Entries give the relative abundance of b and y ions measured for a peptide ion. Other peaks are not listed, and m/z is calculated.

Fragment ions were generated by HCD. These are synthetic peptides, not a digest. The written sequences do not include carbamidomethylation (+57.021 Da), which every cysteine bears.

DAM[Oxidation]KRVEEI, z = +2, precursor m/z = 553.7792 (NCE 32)
132.102 <45> y1
187.071 <64> b2
261.145 <15> y2
309.655 <6> b5^2
334.107 <14> b3
387.229 <15> y6^2
423.711 <34> b7^2
460.747 <60> y7^2
488.232 <77> b8^2
496.266 <83> y8^2
618.303 <15> b5
645.357 <77> y5
717.371 <15> b6
773.452 <100> y6
846.414 <57> b7
920.487 <34> y7
975.456 <36> b8

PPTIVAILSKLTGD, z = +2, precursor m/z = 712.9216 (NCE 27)
134.045 <41> y1
195.113 <22> b2
292.114 <50> y3
409.245 <34> b4
508.313 <55> b5
533.293 <28> y5
567.368 <100> b11^2
579.350 <45> b6
617.892 <77> b12^2
620.325 <36> y6
664.395 <24> y13^2
692.434 <99> b7
733.409 <33> y7
805.518 <71> b8
892.550 <41> b9
917.530 <41> y9
1016.599 <43> y10
1327.783 <32> y13

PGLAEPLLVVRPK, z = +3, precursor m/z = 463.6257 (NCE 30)
147.113 <6> y1
155.081 <10> b2
244.166 <6> y2
268.166 <13> b3
299.705 <11> y5^2
339.203 <12> b4
356.247 <14> y6^2
400.267 <9> y3
461.316 <14> y8^2
468.245 <98> b5
499.335 <68> y4
565.298 <30> b6
598.404 <100> y5
646.408 <6> y12^2
678.382 <51> b7
711.488 <75> y6
791.466 <15> b8
824.572 <5> y7
921.624 <9> y8

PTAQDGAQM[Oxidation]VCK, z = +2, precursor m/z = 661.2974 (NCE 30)
147.113 <30> y1
199.108 <74> b2
270.145 <32> b3
307.143 <72> y2
398.203 <57> b4
406.212 <24> y3
513.230 <79> b5
526.729 <15> y9^2
553.247 <21> y4
562.247 <24> y10^2
612.771 <26> y11^2
641.289 <11> b7
681.306 <31> y5
752.343 <19> y6
769.348 <10> b8
809.364 <89> y7
924.391 <91> y8
1015.451 <19> b10
1052.450 <48> y9
1123.487 <100> y10
1175.482 <11> b11
1224.535 <40> y11

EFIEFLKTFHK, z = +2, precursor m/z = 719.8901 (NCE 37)
147.113 <19> y1
277.118 <100> b2
284.172 <44> y2
390.202 <34> b3
431.240 <18> y3
460.771 <6> y7^2
519.245 <10> b4
525.293 <3> y8^2
532.288 <43> y4
660.383 <28> y5
773.467 <25> y6
920.535 <28> y7
1049.578 <33> y8
1162.662 <11> y9

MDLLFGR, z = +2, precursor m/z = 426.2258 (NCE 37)
175.119 <63> y1
232.140 <25> y2
247.075 <94> b2
360.159 <13> b3
379.209 <98> y3
492.293 <86> y4
605.377 <100> y5
720.404 <72> y6

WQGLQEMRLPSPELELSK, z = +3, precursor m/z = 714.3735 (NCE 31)
147.113 <23> y1
234.145 <25> y2
315.145 <18> b2
347.229 <14> y3
372.167 <8> b3
408.229 <4> y7^2
476.271 <8> y4
485.251 <2> b4
500.271 <3> y9^2
589.356 <5> y5
634.864 <3> y11^2
700.384 <12> y12^2
764.906 <13> y13^2
815.451 <14> y7
828.935 <15> y14^2
833.424 <2> b14^2
885.477 <9> y15^2
902.483 <5> y8
913.988 <100> y16^2
978.017 <15> y17^2
998.004 <4> b17^2
999.536 <12> y9
1112.620 <3> y10
1268.721 <2> y11

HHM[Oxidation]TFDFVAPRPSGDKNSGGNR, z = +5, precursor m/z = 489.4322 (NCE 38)
138.066 <6> b2^2
175.074 <8> b4^3
175.119 <34> y1
202.106 <5> y4^2
211.584 <16> b3^2
262.108 <18> b4^2
275.125 <76> b2
346.183 <7> y3
366.691 <5> y7^2
393.155 <16> b6^2
403.205 <40> y4
422.160 <7> b3
471.571 <7> y14^3
490.237 <100> y5
523.208 <18> b4
544.758 <7> y11^2
604.280 <37> y6
622.808 <5> y12^2
671.335 <48> y13^2
706.853 <70> y14^2
732.375 <13> y7
756.387 <29> y15^2
785.304 <15> b6
829.922 <5> y16^2
1088.508 <17> y11

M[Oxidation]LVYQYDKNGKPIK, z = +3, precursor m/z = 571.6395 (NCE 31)
147.113 <28> y1
260.197 <3> y2
261.127 <47> b2
328.708 <3> y6^2
357.250 <42> y3
360.195 <40> b3
392.756 <12> y7^2
450.269 <3> y8^2
485.345 <2> y4
531.801 <13> y9^2
542.366 <11> y5
595.830 <22> y10^2
651.317 <3> b5
656.409 <19> y6
677.362 <100> y11^2
726.896 <97> y12^2
783.438 <24> y13^2
784.504 <11> y7
814.380 <1> b6
899.531 <11> y8
1062.594 <17> y9
1190.653 <5> y10
1353.716 <1> y11

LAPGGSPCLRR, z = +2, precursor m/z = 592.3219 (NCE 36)
175.119 <23> y1
185.128 <4> b2
351.197 <3> y5^2
451.735 <3> y8^2
500.261 <100> y9^2
535.780 <17> y10^2
701.388 <2> y5
902.463 <4> y8
999.515 <6> y9
1009.525 <4> b10

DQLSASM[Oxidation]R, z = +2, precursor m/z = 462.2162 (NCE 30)
175.119 <13> y1
244.093 <100> b2
357.177 <7> b3
409.186 <12> y3
480.223 <22> y4
567.255 <79> y5
680.340 <63> y6

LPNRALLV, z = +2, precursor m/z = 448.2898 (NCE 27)
118.086 <22> y1
211.144 <4> b2
231.170 <27> y2
241.148 <1> b4^2
276.666 <16> b5^2
325.187 <1> b3
333.208 <47> b6^2
344.254 <1> y3
389.750 <9> b7^2
391.748 <83> y7^2
481.288 <4> b4
552.325 <33> b5
571.393 <3> y5
665.409 <100> b6
685.436 <29> y6
778.493 <37> b7
782.488 <66> y7